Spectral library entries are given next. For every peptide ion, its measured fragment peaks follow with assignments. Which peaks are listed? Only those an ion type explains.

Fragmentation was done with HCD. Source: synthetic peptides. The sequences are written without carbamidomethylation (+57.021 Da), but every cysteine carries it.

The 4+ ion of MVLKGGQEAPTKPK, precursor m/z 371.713
129.102 100 y1-H2O
130.087 5 y1-NH3
147.113 9 y1
171.113 7 internal PT-CO
185.165 17 internal VL-CO
199.108 13 internal PT
203.121 58 a2
212.139 5 internal TK-H2O
213.160 5 internal VL
226.155 23 y2-H2O
230.150 15 internal TK
231.116 9 b2
242.186 7 internal LK
243.108 7 internal GGQ
244.165 71 y2
276.679 9 y5-H2O²⁺
285.684 29 y5²⁺
309.192 7 internal PTK-H2O
327.203 32 internal PTK
354.252 3 y3-H2O
455.298 5 y4-H2O
473.309 17 y4
552.351 9 y5-H2O
570.361 78 y5
570.821 9 y11²⁺
641.400 10 y6
770.441 4 y7
1012.546 4 y10
Chance of being right: 0.99

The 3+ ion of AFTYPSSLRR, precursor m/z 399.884
120.081 40 F immonium
136.076 4 Y immonium
175.119 9 y1
191.118 36 a2
219.113 10 b2
221.129 1 internal FT-CO
237.123 18 internal TY-CO
247.108 2 internal TY-H2O
249.123 1 internal FT
265.118 3 internal TY
302.148 1 b3-H2O
349.210 2 y6-H2O²⁺
349.701 8 y6-NH3²⁺
358.214 59 y6²⁺
393.882 4 precursor-H2O³⁺
430.741 1 y7-H2O²⁺
431.235 2 y7-NH3²⁺
439.746 28 y7²⁺
481.264 4 y8-H2O²⁺
490.270 100 y8²⁺
541.310 3 internal PSSLR
554.799 12 y9-H2O²⁺
563.804 12 y9²⁺
601.342 1 y5-NH3
618.369 2 y5
698.396 5 y6-NH3
715.422 9 y6
Chance of being right: 0.99

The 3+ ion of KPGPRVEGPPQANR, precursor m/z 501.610
175.119 10 y1
226.155 15 b2
283.176 9 b3
488.255 3 y4
585.312 17 y5
602.314 5 y11-NH3²⁺
610.832 4 y11²⁺
611.336 5 y11²⁺ iso1
636.348 7 internal PGPRVE
639.340 20 y12²⁺
679.353 16 y13-NH3²⁺
682.360 3 y6
687.865 100 y13²⁺
739.384 9 y7
868.428 4 y8
Chance of being right: 0.99

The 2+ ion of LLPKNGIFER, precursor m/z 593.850
112.087 3 R-NH3 immonium
120.081 17 F immonium
175.119 27 y1
199.180 40 a2
226.155 27 internal PK
227.177 5 b2
285.155 4 internal NGI
340.197 6 internal PKN
423.726 7 y7-NH3²⁺
432.240 22 y7²⁺
434.201 6 y3-NH3
451.230 10 y3
472.253 6 y8-NH3²⁺
480.766 47 y8²⁺
498.277 6 b9-NH3²⁺
564.316 6 y4
621.335 28 y5
718.352 10 y6-NH3
735.378 100 y6
846.447 4 y7-NH3
863.473 30 y7
943.499 7 y8-NH3
960.526 71 y8
Chance of being right: 0.99

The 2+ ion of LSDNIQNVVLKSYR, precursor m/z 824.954
173.128 4 a2
175.119 12 y1
201.123 8 b2
230.077 6 internal DN
298.140 5 b3-H2O
316.150 5 b3
317.108 9 internal SDN
338.182 11 y2
402.198 10 a4
412.183 3 b4-H2O
413.165 6 b4-NH3
425.214 58 y3
430.193 40 b4
515.282 24 a5
526.252 13 b5-NH3
543.277 27 b5
545.308 3 y9-NH3²⁺
553.309 35 y4
553.819 11 y9²⁺
610.362 11 y10²⁺
654.310 8 b6-NH3
658.874 5 y11-NH3²⁺
666.393 45 y5
667.386 55 y11²⁺
671.337 7 b6
716.385 6 y12-NH3²⁺
724.896 42 y12²⁺
759.899 8 y13-NH3²⁺
765.462 60 y6
768.416 41 y13²⁺
785.380 6 b7
815.955 29 precursor-H2O²⁺
816.444 87 precursor-NH3²⁺
864.531 25 y7
867.424 11 b8-NH3
884.450 14 b8
961.538 6 y8-NH3
966.491 7 b9-NH3
978.573 64 y8
983.513 9 b9
1089.603 15 y9-NH3
1096.594 5 b10
1106.632 100 y9
1219.717 13 y10
1311.728 4 b12
1333.752 3 y11
1448.782 4 y12
Chance of being right: 0.99